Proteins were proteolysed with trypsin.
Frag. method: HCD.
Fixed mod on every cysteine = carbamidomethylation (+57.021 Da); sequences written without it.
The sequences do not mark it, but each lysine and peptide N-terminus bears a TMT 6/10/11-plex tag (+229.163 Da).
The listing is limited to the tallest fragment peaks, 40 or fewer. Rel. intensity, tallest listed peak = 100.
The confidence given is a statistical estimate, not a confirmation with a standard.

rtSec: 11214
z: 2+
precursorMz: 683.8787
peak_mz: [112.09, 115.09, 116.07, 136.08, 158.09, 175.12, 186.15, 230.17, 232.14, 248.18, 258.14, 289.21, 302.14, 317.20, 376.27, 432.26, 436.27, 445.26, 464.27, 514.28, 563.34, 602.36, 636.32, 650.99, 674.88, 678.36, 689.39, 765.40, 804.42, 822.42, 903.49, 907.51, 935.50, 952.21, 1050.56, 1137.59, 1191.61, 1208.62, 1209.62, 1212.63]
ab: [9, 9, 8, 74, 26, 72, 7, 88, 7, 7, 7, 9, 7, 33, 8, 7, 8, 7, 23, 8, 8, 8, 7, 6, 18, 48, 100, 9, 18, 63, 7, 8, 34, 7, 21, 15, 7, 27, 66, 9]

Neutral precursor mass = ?
Result 1365.743 Da; calc: (m/z − 1.00728) × 2.

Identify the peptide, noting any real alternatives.
SFVDSGILSGR
Match confidence: 99%

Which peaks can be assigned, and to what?
R-NH3 immonium at 112.09; y1-NH3 at 158.09; y1 at 175.12; intact tag at 230.17; y2 at 232.14; SGI internal at 258.14; a1 at 289.21; y3-NH3 at 302.14; b1 at 317.20; y4 at 432.26; a2 at 436.27; b2 at 464.27; b3 at 563.34; y6 at 602.36; parent-H2O^2 at 674.88; b4 at 678.36; y7 at 689.39; b5 at 765.40; y8 at 804.42; b6 at 822.42; y9 at 903.49; a7 at 907.51; b7 at 935.50; y10 at 1050.56

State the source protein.
5-methyltetrahydropteroyltriglutamate--homocysteine methyltransferase (Q39586), residues 724 to 734; the same sequence is also encoded elsewhere (other genes: 1).

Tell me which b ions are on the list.
b1, b2, b3, b4, b5, b6 and b7.

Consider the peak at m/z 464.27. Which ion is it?
At m/z 464.27: b2, corresponding to the first 2 residues (SF), charge 1+.